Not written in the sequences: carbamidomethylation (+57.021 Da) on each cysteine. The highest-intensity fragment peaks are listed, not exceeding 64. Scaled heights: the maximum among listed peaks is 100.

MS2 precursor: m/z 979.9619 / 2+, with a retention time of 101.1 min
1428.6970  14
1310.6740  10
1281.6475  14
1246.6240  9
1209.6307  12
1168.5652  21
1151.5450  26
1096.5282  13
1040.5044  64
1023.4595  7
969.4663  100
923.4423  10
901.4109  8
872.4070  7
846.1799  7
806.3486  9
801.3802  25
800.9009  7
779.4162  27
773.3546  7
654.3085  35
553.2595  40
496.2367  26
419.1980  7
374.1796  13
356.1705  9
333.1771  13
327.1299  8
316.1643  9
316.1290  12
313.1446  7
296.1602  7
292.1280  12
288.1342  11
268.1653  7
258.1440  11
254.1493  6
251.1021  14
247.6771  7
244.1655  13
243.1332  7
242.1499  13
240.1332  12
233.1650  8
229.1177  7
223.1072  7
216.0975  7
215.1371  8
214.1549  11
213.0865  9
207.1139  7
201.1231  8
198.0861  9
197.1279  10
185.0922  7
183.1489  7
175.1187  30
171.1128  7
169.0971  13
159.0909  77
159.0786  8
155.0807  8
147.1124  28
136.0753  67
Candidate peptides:
1) GGTWEFLQAPAFTGYGEK | 90%
Formula: C92H127N21O27
Calculated mass: 1957.9210 Da
Precursor mass error: -6.0 ppm
Bond coverage: 13 of 17
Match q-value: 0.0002
Species: Homo sapiens
Observed mass: 1957.909 Da
Matched peaks:
mz,ion
147.1124,y1
333.1771,y3
496.2367,y4
553.2595,y5
654.3085,y6
801.3802,y7
872.4070,y8
969.4663,y9
1040.5044,y10
1168.5652,y11
1281.6475,y12
1428.6970,y13
216.0975,b3
258.1440,y2-H2O
1151.5450,y11-NH3
198.0861,b3-H2O
773.3546,b7-H2O
901.4109,b8-H2O
169.0971,int. AP
214.1549,int. LQ-CO
240.1332,int. APA
242.1499,int. LQ
288.1342,int. TW
316.1290,int. WE
316.1643,int. PAF
136.0753,imm Y
159.0909,imm W

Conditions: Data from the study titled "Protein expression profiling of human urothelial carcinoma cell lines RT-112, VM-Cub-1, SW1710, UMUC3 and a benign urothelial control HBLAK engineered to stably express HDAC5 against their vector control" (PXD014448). Origin (species): Homo sapiens. Experimental condition: strain: RT-112; material: cultured cells; genotype: HDAC5 overexpression (lentiviral); health: urothelial carcinoma; medium: DMEM GlutaMAX with 10% fetal calf serum. Proteins were cut into peptides with trypsin. Note that the data were acquired on Q Exactive with HCD fragmentation.